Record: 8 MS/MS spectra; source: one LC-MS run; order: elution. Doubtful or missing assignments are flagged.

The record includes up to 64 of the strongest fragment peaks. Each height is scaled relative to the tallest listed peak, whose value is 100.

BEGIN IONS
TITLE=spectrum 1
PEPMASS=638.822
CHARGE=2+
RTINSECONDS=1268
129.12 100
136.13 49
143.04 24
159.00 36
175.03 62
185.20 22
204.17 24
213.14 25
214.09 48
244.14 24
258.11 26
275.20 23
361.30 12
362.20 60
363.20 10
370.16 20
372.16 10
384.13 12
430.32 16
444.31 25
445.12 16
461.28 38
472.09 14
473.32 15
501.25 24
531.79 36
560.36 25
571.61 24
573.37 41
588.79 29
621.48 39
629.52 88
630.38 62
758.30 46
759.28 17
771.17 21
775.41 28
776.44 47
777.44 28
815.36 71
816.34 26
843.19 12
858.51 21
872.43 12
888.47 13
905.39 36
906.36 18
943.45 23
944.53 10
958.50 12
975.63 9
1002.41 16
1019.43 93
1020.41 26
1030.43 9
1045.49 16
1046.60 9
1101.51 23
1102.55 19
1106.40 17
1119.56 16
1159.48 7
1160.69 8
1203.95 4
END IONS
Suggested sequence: TGVNEN(deam)TVVSAGK
Estimated confidence: 90%
Other possibilities: none close
Mods: deamidation on N6; Matched intensity: 45%; Species: Mus musculus; Precursor neutral mass: 1275.629 Da; Residues the ladder does not order: T1-G2, N6-T7, G12-K13
Labelled peaks: y1-H2O 129.12, b2 159.00, y2 204.17, b3 258.11, y3 275.20, y4 362.20, y4 isotope 363.20, b4 372.16, y5-NH3 or y9-H2O^2+ 444.31, y5 461.28, b5 501.25, y6 560.36, precursor-H2O^2+ 629.52, y8 776.44, y8 isotope 777.44, y9 905.39, y9 isotope 906.36, b10 1002.41, y10 1019.43, y10 isotope 1020.41, a11 1045.49, y11-NH3 1101.51, y11-NH3 isotope 1102.55

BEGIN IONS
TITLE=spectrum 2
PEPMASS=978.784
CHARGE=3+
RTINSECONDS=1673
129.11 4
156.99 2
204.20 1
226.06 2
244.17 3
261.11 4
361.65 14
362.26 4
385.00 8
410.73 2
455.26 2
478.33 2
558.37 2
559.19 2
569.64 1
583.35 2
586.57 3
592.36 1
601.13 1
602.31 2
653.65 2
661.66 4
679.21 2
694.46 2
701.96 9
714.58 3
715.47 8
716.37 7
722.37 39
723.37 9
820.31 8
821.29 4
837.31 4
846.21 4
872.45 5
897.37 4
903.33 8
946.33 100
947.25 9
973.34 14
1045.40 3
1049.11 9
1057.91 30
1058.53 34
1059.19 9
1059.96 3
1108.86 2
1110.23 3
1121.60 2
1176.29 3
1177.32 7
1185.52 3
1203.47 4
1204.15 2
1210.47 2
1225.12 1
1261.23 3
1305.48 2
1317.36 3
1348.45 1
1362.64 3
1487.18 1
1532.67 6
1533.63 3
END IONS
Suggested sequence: RAPTRGT(ph)PPWSDGLTTDDSERPQEGK
Estimated confidence: 80%
Other possibilities: RAPT(ph)RGTPPWSDGLTTDDSERPQEGK, probability 5%
Same sequence; the site is what is uncertain.
Species: Mus musculus; Precursor neutral mass: 2933.330 Da
Labelled peaks for the leading candidate: y2 204.20, b7-H3PO4^2+ 361.65, y5 558.37, b12^2+ 701.96, y6 714.58, b7-H3PO4 722.37, b7-H3PO4 isotope 723.37, b7 820.31, b7 isotope 821.29, y24^3+ 903.33, precursor-H3PO4^3+ 946.33, y9 1045.40, y19-H2O^2+ 1049.11, y19^2+ 1057.91, y21^2+ 1177.32, b24-H3PO4^2+ 1317.36, y12 1362.64, y14 1532.67, y14 isotope 1533.63

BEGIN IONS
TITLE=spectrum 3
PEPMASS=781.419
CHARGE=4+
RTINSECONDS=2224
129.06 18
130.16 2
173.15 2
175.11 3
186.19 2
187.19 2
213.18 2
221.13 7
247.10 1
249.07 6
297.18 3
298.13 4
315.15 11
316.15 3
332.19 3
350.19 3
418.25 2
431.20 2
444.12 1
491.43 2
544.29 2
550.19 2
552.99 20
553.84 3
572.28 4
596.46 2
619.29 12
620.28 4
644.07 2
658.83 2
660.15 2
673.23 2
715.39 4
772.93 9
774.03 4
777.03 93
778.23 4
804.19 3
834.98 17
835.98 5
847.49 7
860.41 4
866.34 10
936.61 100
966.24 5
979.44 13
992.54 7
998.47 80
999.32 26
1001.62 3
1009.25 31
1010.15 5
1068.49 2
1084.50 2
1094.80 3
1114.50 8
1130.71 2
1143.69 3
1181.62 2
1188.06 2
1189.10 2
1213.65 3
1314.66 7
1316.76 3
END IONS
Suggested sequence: KGEPLGPRGPDSPLLQRPQHLIDQGQMR isolated at M+2
Estimated confidence: 99%
Other possibilities: none close
Mods: none; Matched intensity: 53%; Species: Mus musculus; Precursor neutral mass: 3121.647 Da (M+2 peak); Residues the ladder does not order: P4-L5, G6-R8, G9-D11, P13-L21, I22-D23, Q24-M27
Labelled peaks: y1 175.11, b2 186.19, b3-H2O 297.18, b3-NH3 298.13, b3 315.15, b11^2+ 552.99, b12^2+ 596.46, y5 619.29, y5 isotope 620.28, b23^3+ 834.98, y7 847.49, y23^3+ 866.34, y25^3+ 936.61, y26^3+ 979.44, y27^3+ 998.47, y17^2+ 1009.25, y20^2+ 1143.69

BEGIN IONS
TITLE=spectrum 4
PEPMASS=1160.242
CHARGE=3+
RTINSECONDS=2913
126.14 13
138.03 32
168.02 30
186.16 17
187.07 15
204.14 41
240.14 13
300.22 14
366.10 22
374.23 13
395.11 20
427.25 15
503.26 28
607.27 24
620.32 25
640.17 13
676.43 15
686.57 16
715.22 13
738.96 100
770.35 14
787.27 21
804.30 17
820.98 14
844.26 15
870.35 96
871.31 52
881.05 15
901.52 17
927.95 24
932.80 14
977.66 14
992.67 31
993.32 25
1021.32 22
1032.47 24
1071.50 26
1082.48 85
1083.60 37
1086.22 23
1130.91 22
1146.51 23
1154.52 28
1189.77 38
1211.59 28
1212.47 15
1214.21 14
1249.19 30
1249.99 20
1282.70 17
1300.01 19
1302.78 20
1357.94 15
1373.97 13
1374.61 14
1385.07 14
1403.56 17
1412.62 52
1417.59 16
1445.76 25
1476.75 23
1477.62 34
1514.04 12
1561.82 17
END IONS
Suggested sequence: N(deam)GPSPTTPQTPGPQKESPLSPPTVPDPGGATPGSAR
Estimated confidence: 55%
Other possibilities: NGPSPTTPQ(deam)TPGPQKESPLSPPTVPDPGGATPGSAR, probability 20%; NGPSPTTPQTPGPQ(deam)KESPLSPPTVPDPGGATPGSAR, probability 5%; NGPSPTTPQTPGPQKESPLSPPTVPDPGGATPGSAR isolated at M+1, probability 5%
Species: Mus musculus; Precursor neutral mass: 3477.704 Da
Labelled peaks for the leading candidate: y16^2+ 738.96, y10 870.35, y10 isotope 871.31, y12 1082.48, y12 isotope 1083.60, precursor-H2O^3+ 1154.52, y26^2+ 1249.19, y14 1282.70, y27^2+ 1300.01, y29^2+ 1412.62, y16 1476.75, y32^2+ 1561.82

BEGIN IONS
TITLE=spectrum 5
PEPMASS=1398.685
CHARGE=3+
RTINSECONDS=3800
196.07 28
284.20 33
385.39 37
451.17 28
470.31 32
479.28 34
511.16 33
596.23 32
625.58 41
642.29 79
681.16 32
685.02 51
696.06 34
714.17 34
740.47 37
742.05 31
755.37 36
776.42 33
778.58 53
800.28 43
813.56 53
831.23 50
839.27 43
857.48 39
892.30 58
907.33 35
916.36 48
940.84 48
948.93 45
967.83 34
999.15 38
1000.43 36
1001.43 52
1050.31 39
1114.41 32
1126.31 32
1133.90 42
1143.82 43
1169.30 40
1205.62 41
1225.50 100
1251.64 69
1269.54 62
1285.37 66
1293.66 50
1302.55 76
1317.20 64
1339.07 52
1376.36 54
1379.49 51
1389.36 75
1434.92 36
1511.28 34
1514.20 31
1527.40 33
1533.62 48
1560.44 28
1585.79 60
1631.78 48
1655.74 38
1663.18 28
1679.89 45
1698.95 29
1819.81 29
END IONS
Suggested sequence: EVRPDSSETPAVTEQVLQPESLSQPVSPGTSEPESQGVSK isolated at M+1
Estimated confidence: 90%
Other possibilities: none close
Mods: none; Matched intensity: 18%; Species: Mus musculus; Precursor neutral mass: 4193.033 Da (M+1 peak); Residues the ladder does not order: E1-E8, T9-Q18, P19-S23, P25-V26, G29-E32, P33-Q36, G37-K40
Labelled peaks: y4^2+ 196.07, b8^2+ 451.17, y8 831.23, y17^2+ 857.48, b9 or y20^2+ 1001.43, y22^2+ 1114.41, b11 or y23-H2O^2+ 1169.30, y12 1205.62, y13 1302.55, y14 1389.36, y16 1585.79

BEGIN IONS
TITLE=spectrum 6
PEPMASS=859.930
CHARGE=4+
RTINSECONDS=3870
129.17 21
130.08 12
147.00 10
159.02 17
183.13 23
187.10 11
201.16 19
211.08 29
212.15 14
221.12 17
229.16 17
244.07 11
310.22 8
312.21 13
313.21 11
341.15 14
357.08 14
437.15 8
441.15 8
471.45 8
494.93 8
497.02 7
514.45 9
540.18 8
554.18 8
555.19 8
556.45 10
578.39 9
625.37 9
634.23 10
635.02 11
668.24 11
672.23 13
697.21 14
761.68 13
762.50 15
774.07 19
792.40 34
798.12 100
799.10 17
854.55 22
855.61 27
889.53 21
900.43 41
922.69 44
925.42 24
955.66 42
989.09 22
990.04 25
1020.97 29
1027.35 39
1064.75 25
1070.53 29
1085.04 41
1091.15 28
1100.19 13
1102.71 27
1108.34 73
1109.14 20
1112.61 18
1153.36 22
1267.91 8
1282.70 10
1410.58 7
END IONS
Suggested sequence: IDQNTVVTRQLSEENANLQEYVEKETQEK isolated at M+1
Estimated confidence: 80%
Other possibilities: IDQNTVVTRQLSEEN(deam)ANLQEYVEKETQEK, probability 10%; IDQNTVVTRQLSEENAN(deam)LQEYVEKETQEK, probability 5%
Either deamidation, or the instrument picked a heavier isotope.
Species: Mus musculus; Precursor neutral mass: 3435.691 Da (M+1 peak)
Labelled peaks for the leading candidate: y1 147.00, b2-H2O 211.08, b2 229.16, b3 357.08, y7-H2O^2+ 437.15, b9^2+ 514.45, b5-H2O 554.18, b10^2+ 578.39, y5 634.23, b11^2+ 635.02, y12^2+ or y6 762.50, y22^3+ 889.53, b16^2+ 900.43, y23^3+ 922.69, y24^3+ 955.66, y25^3+ 989.09, b9 or y26^3+ 1027.35, y28^3+ 1108.34, y9 1153.36, y10 or y21^2+ 1282.70, y11 1410.58

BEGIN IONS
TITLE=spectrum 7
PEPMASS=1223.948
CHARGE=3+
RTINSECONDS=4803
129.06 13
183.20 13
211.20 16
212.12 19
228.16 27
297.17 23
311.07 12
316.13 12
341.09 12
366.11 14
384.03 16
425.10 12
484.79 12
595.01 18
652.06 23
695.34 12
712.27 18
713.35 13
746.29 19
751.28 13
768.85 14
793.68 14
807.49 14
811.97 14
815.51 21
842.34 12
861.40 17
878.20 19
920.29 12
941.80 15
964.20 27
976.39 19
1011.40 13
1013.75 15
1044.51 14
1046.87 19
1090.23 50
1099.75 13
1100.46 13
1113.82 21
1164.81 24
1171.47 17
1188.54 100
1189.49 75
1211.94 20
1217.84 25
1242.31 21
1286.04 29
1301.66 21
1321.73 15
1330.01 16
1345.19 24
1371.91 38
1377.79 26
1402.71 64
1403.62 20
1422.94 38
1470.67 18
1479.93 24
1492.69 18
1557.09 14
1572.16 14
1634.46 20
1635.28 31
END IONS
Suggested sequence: INSSPNVNTTASGVEDLNIIQVTIPDDDNERLSK isolated at M+1
Estimated confidence: 35%
Other possibilities: INSSPNVNTTASGVEDLN(deam)IIQVTIPDDDNERLSK, probability 30%; INSSPNVNTTASGVEDLNIIQ(deam)VTIPDDDNERLSK, probability 10%
Precursor neutral mass: 3668.822 Da (M+1 peak)
Labelled peaks for the leading candidate: b2-NH3 211.20, b2 228.16, b3-H2O 297.17, y10^2+ 595.01, b7-NH3 or y18^3+ 695.34, b7 712.27, y6 746.29, y14^2+ 815.51, y7 861.40, b19^2+ 964.20, y8 976.39, b10-NH3 or b20-H2O^2+ 1011.40, y30^3+ 1090.23, y19^2+ 1099.75, y10 1188.54, y10 isotope 1189.49, precursor-H2O^3+ 1217.84, y22^2+ 1242.31, y23^2+ 1286.04, y11 1301.66, y25^2+ 1371.91, y12 1402.71, y12 isotope 1403.62, y30^2+ 1634.46

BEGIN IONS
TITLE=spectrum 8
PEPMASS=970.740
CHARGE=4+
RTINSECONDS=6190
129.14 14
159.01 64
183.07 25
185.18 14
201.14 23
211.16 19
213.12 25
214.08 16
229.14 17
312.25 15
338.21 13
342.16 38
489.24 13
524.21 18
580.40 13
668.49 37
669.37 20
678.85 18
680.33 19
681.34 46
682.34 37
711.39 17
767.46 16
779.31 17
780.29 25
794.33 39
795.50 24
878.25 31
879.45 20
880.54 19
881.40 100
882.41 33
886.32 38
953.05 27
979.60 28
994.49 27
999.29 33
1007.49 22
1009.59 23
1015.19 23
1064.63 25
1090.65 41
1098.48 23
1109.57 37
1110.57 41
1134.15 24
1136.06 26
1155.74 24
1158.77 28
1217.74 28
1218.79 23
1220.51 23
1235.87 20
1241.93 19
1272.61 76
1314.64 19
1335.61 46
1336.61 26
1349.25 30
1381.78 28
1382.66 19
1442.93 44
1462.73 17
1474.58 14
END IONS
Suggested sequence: LDWGNEQLGLDLVPRKEYAMVDPEDISITELYR isolated at M+2
Estimated confidence: 65%
Other possibilities: LDWGN(deam)EQLGLDLVPRKEYAMVDPEDISITELYR isolated at M+1, probability 20%
Either deamidation, or the instrument picked a heavier isotope.
Species: Mus musculus; Precursor neutral mass: 3878.931 Da (M+2 peak)
Labelled peaks for the leading candidate: imm(W) 159.01, a2 201.14, b2 229.14, y2 338.21, y4 580.40, y11^2+ 668.49, y5 681.34, y6 794.33, y6 isotope 795.50, y7 881.40, y7 isotope 882.41, y8 994.49, b19-H2O^2+ 1090.65, a10 or y28^3+ 1098.48, y9 1109.57, y10-H2O 1220.51, b22^2+ 1272.61, y11 1335.61, b25^2+ 1442.93

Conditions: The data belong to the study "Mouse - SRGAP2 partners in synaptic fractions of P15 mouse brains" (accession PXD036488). Species of origin: Mus musculus. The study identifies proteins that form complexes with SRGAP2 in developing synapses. Sample details: strain: Swiss; material: brain synaptic membrane fraction; time: postnatal day 15; extract: co-immunoprecipitation, on-bead tryptic digest. Digestion protease: trypsin. Instrument = Orbitrap Fusion; fragmentation = HCD. Fragment tolerance: 0.5 m/z.